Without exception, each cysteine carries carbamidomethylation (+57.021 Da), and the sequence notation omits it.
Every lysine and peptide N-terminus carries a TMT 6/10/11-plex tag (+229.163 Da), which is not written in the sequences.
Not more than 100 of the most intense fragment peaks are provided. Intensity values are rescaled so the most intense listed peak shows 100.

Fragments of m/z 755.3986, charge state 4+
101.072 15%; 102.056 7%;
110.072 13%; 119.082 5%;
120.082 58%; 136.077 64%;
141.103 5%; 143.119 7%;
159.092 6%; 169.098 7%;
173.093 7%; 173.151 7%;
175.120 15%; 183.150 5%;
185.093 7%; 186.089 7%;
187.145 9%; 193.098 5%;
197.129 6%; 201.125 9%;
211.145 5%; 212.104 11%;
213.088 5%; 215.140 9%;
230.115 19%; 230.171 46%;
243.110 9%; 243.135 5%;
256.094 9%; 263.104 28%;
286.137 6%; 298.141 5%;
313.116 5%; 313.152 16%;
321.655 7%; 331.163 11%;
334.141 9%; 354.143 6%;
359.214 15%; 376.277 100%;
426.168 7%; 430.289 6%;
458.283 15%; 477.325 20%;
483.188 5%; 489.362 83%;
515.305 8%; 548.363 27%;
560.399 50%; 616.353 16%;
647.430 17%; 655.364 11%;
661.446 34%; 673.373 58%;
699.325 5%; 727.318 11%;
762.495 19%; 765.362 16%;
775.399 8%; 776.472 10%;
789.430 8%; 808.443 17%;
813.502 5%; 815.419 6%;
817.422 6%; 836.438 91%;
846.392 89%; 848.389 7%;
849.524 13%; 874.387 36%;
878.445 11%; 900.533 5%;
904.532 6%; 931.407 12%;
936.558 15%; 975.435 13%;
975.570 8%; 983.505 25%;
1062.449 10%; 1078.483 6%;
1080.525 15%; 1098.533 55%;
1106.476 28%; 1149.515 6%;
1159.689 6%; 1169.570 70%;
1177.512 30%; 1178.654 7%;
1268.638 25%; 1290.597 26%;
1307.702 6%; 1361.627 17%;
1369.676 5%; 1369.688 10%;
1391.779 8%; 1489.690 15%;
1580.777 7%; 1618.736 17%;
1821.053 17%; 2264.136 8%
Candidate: EVGTGYFDAVTQTIEGGQSSTTALK (0.99)
Mods: only the fixed ones; Molecular formula: C126[13C]8H214N30[15N]2O46; Matched intensity: 63%; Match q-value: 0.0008; Protein match: Isocitrate lyase (iclB, Q0K9J7); Order taken from the database: Q12-I14, G16-Q18
Peak assignments: 376.28 y1, 489.36 y2, 560.40 y3, 661.45 y4, 762.50 y5, 849.52 y6, 936.56 y7, 1178.65 y10, 1307.70 y11, 359.21 b1, 458.28 b2, 515.31 b3, 616.35 b4, 673.37 b5, 836.44 b6, 983.51 b7, 1098.53 b8, 1169.57 b9, 1268.64 b10, 1369.69 b11, 655.36 b5-18, 1080.53 b8-18, 1580.78 b13-18, 430.29 a2, 808.44 a6, 173.09 int TA, 186.09 int GQ, 187.15 int TI-28, 197.13 int TI-18, 201.13 int VT, 212.10 int TQ-18, 215.14 int TI, 230.12 int TQ, 243.11 int GGQ, 243.14 int IE, 263.10 int FD, 313.15 int TQT-18, 331.16 int TQT, 334.14 int FDA, 426.17 int YFD, 483.19 int GYFD, 101.07 immonium Q, 102.06 immonium E, 120.08 immonium F, 136.08 immonium Y, 230.17 tag ion

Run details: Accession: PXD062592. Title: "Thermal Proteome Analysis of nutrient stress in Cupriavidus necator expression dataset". Taxon: Cupriavidus necator H16. Experimental condition: strain: H16; material: cells. The peptides result from digestion with trypsin. Tandem mass spectra were obtained on Q Exactive. Where isotope peaks gave a fragment's charge, it was converted to its singly charged m/z.